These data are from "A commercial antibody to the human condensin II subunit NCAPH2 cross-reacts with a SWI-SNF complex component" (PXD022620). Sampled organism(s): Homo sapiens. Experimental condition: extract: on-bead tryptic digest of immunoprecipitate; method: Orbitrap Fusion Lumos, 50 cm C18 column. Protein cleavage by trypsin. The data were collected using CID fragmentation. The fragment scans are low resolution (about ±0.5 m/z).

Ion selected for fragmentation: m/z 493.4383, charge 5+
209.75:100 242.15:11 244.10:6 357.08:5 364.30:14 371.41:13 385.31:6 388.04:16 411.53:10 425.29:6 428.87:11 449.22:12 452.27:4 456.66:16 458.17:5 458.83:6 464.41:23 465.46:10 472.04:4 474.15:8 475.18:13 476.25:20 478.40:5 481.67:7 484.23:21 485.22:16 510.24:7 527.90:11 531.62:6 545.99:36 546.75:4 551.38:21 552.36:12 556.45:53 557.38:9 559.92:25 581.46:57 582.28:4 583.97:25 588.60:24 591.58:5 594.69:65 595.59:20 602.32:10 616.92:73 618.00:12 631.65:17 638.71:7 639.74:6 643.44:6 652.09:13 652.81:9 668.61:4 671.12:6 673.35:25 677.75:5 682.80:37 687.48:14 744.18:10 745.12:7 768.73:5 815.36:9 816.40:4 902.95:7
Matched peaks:
m/z 209.75: y3++
m/z 371.41: y6++
m/z 428.87: y7++
m/z 464.41: y8++
m/z 545.99: y9++
m/z 581.46: y10++
m/z 388.04: y10+++
m/z 616.92: y11++
m/z 673.35: y12++
m/z 242.15: b2
m/z 357.08: b3
m/z 385.31: b6++
m/z 478.40: b7++
m/z 652.09: b10++
m/z 687.48: b11++
m/z 682.80: b17+++
m/z 476.25: a4
Match: LQDFHQWYLAAYADHADSRR (prob. 0.99)
Chemical formula: C111H155N33O32
Theoretical neutral mass: 2462.1516 Da
Precursor error: +1.4 ppm
Explained intensity: 45%
Organism: Homo sapiens
Measured neutral mass: 2462.155 Da